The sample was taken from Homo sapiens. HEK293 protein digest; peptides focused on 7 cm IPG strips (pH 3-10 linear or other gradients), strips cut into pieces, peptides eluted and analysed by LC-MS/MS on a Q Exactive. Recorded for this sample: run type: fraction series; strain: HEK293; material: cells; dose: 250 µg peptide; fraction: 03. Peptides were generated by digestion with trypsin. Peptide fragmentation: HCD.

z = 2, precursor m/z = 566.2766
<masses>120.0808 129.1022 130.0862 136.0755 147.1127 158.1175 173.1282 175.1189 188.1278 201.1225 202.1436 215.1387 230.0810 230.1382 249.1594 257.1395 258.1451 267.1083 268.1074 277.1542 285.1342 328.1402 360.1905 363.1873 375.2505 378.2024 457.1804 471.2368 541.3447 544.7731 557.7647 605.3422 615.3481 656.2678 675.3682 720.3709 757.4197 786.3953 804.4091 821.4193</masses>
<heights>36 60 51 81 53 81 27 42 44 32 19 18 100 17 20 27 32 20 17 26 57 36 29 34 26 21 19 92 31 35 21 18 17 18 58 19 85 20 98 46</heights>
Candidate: (carb)-FHEAQLSEK
Certainty: 0.90
Mods: carbamylation on the N-terminus
Theoretical neutral mass: 1130.5356 Da
Mass error: +2.7 ppm
Backbone bonds with an ion: 5 of 8
Precursor neutral mass: 1130.539 Da
Fragment assignments: 804.4091 (y7), 471.2368 (y8++), 129.1022 (y1-H2O), 675.3682 (y6), 147.1127 (y1), 130.0862 (y1-NH3), 120.0808 (imm. F), 328.1402 (b2), 363.1873 (y3), 258.1451 (y2-H2O), 557.7647 (precursor-NH3++), 786.3953 (y7-H2O), 457.1804 (b3)